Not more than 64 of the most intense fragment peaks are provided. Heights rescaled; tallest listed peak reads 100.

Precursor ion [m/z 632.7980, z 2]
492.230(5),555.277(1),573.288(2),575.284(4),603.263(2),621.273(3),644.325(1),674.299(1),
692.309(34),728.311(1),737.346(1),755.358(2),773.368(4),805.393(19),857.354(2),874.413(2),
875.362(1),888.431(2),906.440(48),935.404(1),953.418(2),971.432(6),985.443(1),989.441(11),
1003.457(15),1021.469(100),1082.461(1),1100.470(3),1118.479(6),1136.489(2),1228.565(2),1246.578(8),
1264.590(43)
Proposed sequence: DKDTIAESEEK
Posterior probability: 0.99
Modifications: none
Chemical formula: C51H85N13O24
Calculated monoisotopic mass: 1263.5830 Da
Error: -1.3 ppm
Share of listed intensity explained: 92%
Backbone bonds with an ion: 9 of 10
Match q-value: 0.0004
Protein match: Stage V sporulation protein T (spoVT, Q180Z9)
Neutral mass: 1263.581 Da
Assigned peaks:
- 492.230: y4
- 621.273: y5
- 692.309: y6
- 805.393: y7
- 906.440: y8
- 1021.469: y9
- 575.284: y10++
- 573.288: b5
- 644.325: b6
- 773.368: b7
- 989.441: b9
- 1118.479: b10
- 603.263: y5-H2O
- 674.299: y6-H2O
- 888.431: y8-H2O
- 1003.457: y9-H2O
- 555.277: b5-H2O
- 755.358: b7-H2O
- 971.432: b9-H2O
- 1100.470: b10-H2O
- 1264.590: precursor

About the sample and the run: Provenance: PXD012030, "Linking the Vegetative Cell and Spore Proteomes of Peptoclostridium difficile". This sample is of Clostridioides difficile 630 origin. Conditions of this sample: strain: 630; method: 15N metabolic labelling; ZIC-HILIC fractionation; nanoLC FT-ICR MS/MS. The enzyme used for digestion was trypsin.